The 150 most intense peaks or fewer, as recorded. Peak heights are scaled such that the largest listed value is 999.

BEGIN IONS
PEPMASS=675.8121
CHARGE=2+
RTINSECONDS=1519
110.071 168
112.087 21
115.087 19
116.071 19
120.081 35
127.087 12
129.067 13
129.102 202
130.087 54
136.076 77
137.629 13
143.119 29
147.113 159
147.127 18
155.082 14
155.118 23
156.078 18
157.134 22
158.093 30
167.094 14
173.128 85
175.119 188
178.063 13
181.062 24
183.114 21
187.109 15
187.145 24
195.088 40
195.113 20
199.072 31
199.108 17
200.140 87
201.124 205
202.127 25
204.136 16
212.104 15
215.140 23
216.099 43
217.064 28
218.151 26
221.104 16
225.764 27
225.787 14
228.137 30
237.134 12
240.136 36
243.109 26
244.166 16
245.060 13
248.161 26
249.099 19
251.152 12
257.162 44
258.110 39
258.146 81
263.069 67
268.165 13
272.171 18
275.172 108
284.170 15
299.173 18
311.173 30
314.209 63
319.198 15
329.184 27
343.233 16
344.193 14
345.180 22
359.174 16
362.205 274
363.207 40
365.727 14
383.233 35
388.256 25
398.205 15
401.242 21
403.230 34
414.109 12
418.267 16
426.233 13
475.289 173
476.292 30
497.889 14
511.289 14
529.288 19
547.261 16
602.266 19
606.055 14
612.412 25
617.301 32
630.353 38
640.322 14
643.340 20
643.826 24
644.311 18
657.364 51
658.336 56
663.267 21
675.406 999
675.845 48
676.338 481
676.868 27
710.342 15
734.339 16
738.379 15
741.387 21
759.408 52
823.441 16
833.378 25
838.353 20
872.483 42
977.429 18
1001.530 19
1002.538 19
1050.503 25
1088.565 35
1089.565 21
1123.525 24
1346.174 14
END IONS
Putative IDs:
  M[Oxidation]DSELENQIGAK, very high
Mods: oxidation on M1
Calculated mass: 1349.6133 Da
Share of listed intensity explained: 24%
Bond coverage: 9 of 11
Measured neutral mass: 1349.610 Da
What each peak is: 129.102 = y1-H2O, 130.087 = y1-NH3, 147.113 = y1, 199.072 = b2-CH4SO, 200.140 = y2-H2O, 201.124 = y2-NH3, 202.127 = y2-NH3 isotope, 218.151 = y2, 245.060 = b2-H2O, 257.162 = y3-H2O, 258.146 = y3-NH3, 263.069 = b2, 275.172 = y3, 299.173 = int. QIG, 388.256 = y4, 630.353 = y6, 741.387 = y7-H2O, 759.408 = y7, 872.483 = y8, 1001.530 = y9, 1002.538 = y9 isotope, 1088.565 = y10, 1089.565 = y10 isotope

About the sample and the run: For digestion, trypsin was used. Fragmented using HCD.